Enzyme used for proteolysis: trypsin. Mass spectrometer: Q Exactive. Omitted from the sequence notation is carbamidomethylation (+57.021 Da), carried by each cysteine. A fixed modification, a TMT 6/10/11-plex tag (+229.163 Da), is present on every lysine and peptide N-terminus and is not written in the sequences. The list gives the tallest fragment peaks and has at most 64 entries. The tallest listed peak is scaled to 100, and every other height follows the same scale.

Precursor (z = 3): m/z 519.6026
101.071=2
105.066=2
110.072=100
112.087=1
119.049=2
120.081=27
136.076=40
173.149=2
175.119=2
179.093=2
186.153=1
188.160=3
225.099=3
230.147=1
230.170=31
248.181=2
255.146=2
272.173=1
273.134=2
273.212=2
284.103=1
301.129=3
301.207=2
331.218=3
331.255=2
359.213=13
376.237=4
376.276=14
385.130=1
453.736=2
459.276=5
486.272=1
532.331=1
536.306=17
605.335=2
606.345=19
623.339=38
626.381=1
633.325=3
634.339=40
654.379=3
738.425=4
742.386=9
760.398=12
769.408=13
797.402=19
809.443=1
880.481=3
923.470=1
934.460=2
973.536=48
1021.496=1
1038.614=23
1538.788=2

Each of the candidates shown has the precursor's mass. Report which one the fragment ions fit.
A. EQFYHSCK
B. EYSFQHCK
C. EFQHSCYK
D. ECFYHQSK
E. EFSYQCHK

Final answer: A, EQFYHSCK. Match counts for b and y ions: 9 for A, 4 for B, 4 for C, 2 for D and 2 for E.

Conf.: 99%
Peak annotations: H immonium 110.072; Y immonium 136.076; b3 634.339; y3 623.339; cleaved tag 230.170; F immonium 120.081; a3 606.345; b4 797.402; y2 536.306; y1 376.276; b1 359.213; a4 769.408; y4 760.398; y4-H2O 742.386; a2 459.276; int HS 225.099; a1 331.218; int YH 301.129; Q immonium 101.071; int YH-CO 273.134; b5 934.460; b6 1021.496; int HSC 385.130